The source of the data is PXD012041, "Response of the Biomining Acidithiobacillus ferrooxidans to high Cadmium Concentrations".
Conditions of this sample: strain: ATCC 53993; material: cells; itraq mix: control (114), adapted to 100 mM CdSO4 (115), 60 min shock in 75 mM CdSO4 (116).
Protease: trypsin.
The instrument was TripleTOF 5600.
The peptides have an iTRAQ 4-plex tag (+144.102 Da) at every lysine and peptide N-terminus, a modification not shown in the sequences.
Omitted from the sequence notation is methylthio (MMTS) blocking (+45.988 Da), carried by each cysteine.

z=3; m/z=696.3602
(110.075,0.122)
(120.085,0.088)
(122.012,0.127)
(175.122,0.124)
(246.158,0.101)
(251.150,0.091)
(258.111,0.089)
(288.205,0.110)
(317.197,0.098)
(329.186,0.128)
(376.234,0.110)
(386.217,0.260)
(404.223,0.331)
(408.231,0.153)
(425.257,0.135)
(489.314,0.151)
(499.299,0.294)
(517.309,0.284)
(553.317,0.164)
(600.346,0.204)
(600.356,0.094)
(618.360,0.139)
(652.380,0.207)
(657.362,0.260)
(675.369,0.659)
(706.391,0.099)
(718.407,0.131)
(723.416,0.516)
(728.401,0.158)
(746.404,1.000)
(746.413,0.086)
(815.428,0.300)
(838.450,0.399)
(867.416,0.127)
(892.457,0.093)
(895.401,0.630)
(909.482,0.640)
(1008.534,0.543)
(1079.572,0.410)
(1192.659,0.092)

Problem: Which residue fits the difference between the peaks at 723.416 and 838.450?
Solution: The residue mass of aspartate (D) is 115.027, which matches the gap of 115.034.

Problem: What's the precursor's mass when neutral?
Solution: 2086.059 Da, i.e. (m/z − 1.00728) × 3.

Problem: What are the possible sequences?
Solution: TASITGACLAVADAVQHLR
Confidence: 99%

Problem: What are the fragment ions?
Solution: 175.12 (y(1)), 288.21 (y(2)), 425.26 (y(3)), 553.32 (y(4)), 652.38 (y(5)), 723.42 (y(6)), 838.45 (y(7)), 909.48 (y(8)), 1008.53 (y(9)), 1079.57 (y(10)), 1192.66 (y(11)), 246.16 (b(1)), 317.20 (b(2)), 404.22 (b(3)), 517.31 (b(4)), 618.36 (b(5)), 675.37 (b(6)), 746.41 (b(7)), 895.40 (b(8)), 408.23 (y(3)-NH3), 706.39 (y(6)-NH3), 892.46 (y(8)-NH3), 386.22 (b(3)-H2O), 499.30 (b(4)-H2O), 600.35 (b(5)-H2O), 657.36 (b(6)-H2O), 728.40 (b(7)-H2O), 376.23 (a(3)), 489.31 (a(4)), 867.42 (a(8)), 251.15 (int HL)

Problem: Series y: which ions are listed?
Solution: y1, y2, y3, y4, y5, y6, y7, y8, y9, y10 and y11.

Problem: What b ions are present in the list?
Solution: b1, b2, b3, b4, b5, b6, b7 and b8.

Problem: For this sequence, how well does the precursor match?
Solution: We calculate m/z 696.3668, so the error is -9.5 ppm.